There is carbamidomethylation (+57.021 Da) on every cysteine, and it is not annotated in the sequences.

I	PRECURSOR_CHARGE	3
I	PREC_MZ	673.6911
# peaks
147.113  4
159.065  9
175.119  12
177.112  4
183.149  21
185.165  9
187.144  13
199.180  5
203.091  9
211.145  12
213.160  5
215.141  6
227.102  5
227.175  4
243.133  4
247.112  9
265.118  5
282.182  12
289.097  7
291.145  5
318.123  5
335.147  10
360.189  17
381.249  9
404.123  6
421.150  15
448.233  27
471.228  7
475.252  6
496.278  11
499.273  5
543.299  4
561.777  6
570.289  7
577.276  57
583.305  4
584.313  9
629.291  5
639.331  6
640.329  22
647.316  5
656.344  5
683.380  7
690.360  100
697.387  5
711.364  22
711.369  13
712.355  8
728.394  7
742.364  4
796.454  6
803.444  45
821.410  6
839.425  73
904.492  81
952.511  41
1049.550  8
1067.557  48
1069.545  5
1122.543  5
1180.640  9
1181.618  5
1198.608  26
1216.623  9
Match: PIAVDSGAQLYTILELCR [99%]
Modifications: only the fixed ones; Formula: C89H147N23O28S; Precursor mass error: +0.4 ppm; Matched intensity: 72%; Backbone bonds with an ion: 16 of 17; Source protein: Phragmoplastin DRP1C (DRP1C, Q8LF21); Species: Arabidopsis thaliana; Observed mass: 2018.051 Da
Explained peaks: 175.12 (y1 +R); 335.15 (y2 +C); 448.23 (y3 +L); 577.28 (y4 +E); 690.36 (y5 +L); 803.44 (y6 +I); 904.49 (y7 +T); 1067.56 (y8 +Y); 1180.64 (y9 +L); 211.15 (b2 +PI); 282.18 (b3 +A); 381.25 (b4 +V); 496.28 (b5 +D); 583.31 (b6 +S); 640.33 (b7 +G); 711.37 (b8 +A); 839.43 (b9 +Q); 952.51 (b10 +L); 1216.62 (b12 +YT); 318.12 (y2-NH3); 1049.55 (y8-H2O); 821.41 (b9-H2O); 1198.61 (b12-H2O); 183.15 (a2); 199.18 (internal-IL-CO); 227.18 (internal-IL); 243.13 (internal-LE); 265.12 (internal-YT)

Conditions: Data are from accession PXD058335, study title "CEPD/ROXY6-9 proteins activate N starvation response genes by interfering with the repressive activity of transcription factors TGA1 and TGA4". In terms of species, the sample is from Arabidopsis thaliana. The sample: strain: Col-0; material: root; treatment: biotin 150 µM, 1 h; extract: streptavidin pull-down of biotinylated proteins. The protease here was trypsin. MS instrument: Q Exactive HF. Fragment m/z values are singly charged equivalents where a charge could be assigned, and as recorded otherwise.